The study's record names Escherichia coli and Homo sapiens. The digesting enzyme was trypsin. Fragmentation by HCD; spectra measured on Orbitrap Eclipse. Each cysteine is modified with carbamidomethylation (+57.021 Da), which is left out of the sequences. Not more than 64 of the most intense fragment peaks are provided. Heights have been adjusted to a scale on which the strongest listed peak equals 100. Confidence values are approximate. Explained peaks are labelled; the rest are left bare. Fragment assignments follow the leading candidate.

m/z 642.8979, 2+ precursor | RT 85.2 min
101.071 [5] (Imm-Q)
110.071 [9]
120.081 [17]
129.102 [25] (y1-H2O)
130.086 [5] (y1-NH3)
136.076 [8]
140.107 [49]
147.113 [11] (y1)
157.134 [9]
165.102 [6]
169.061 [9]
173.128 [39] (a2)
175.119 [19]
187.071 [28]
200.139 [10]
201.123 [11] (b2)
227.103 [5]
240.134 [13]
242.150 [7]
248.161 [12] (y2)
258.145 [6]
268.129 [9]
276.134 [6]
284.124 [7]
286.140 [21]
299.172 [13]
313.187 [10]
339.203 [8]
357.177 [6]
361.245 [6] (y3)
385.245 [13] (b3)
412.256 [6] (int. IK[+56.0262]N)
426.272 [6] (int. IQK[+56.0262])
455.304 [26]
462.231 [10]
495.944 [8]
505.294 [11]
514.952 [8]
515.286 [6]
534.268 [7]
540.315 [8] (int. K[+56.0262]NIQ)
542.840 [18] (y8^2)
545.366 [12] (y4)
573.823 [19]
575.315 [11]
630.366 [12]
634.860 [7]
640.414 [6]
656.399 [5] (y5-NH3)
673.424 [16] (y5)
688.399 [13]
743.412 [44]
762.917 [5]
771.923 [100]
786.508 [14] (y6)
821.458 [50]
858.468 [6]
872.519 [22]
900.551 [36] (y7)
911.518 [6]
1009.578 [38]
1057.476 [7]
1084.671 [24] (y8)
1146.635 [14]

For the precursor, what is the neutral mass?
Result 1283.781 Da; calc: (m/z − 1.00728) × 2.

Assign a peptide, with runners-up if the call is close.
SIK[+56.0262]NIQK[+56.0262]ITK, 90%

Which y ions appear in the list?
y1, y2, y3, y4, y5, y6, y7 and y8.

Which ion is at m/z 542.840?
That peak, m/z 542.840, is y8^2: the last 8 residues (KNIQKITK), charge 2+.

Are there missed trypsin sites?
No, none.

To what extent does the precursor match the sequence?
Calc. m/z 642.8979, error 0.0 ppm.